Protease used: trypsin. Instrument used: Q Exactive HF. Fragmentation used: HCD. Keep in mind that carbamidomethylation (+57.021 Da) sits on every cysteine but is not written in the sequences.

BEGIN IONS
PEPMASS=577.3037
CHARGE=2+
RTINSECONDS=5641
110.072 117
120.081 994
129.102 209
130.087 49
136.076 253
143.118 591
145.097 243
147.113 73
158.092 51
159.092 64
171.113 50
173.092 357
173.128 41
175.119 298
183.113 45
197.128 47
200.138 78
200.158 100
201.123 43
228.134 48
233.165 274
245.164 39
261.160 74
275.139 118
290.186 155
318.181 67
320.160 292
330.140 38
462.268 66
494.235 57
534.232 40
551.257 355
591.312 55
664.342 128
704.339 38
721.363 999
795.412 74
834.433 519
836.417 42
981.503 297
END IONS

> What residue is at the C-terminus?
Arginine, written R.

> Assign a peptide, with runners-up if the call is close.
TAFIGIGFGDR
Posterior probability: 0.99

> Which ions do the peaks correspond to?
F immonium = 120.081; internal-IG-CO = 143.118; a2 = 145.097; y1-NH3 = 158.092; internal-IG = 171.113; b2 = 173.092; y1 = 175.119; internal-GIG = 228.134; internal-FI-CO = 233.165; internal-FI = 261.160; internal-FIG = 318.181; b3 = 320.160; y3-NH3 = 330.140; y4 = 494.235; y5-NH3 = 534.232; y5 = 551.257; y6 = 664.342; y7-NH3 = 704.339; y7 = 721.363

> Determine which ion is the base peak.
m/z 721.363 is assigned as y7, that is, the last 7 residues (GIGFGDR), charge 1+.